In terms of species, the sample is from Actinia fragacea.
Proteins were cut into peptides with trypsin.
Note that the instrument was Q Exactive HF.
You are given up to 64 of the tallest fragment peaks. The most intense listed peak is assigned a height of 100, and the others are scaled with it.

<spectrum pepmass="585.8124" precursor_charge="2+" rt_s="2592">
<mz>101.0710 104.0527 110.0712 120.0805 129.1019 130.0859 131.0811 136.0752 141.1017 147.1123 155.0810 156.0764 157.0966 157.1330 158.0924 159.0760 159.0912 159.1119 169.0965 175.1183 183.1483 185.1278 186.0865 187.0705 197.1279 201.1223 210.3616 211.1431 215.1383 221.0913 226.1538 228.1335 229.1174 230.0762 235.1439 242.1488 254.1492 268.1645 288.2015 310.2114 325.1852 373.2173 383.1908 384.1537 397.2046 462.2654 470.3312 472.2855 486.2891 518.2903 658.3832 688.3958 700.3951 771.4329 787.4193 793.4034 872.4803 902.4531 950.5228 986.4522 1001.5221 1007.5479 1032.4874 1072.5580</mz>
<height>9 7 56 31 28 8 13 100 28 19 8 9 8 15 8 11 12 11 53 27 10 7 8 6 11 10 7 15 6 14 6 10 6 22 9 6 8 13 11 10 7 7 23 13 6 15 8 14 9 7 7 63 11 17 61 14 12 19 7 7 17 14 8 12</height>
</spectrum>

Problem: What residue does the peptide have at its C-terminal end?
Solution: R (arginine).

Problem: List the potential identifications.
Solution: {"YGYVGIETIR": "near certain"}

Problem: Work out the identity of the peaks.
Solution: 136.0752: imm(Y), 158.0924: y1-NH3, 175.1183: y1, 221.0913: b2, 288.2015: y2, 384.1537: b3, 518.2903: y4, 688.3958: y6, 950.5228: y8, 1007.5479: y9

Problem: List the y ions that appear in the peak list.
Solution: y1, y2, y4, y6, y8 and y9.

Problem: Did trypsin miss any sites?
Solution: None.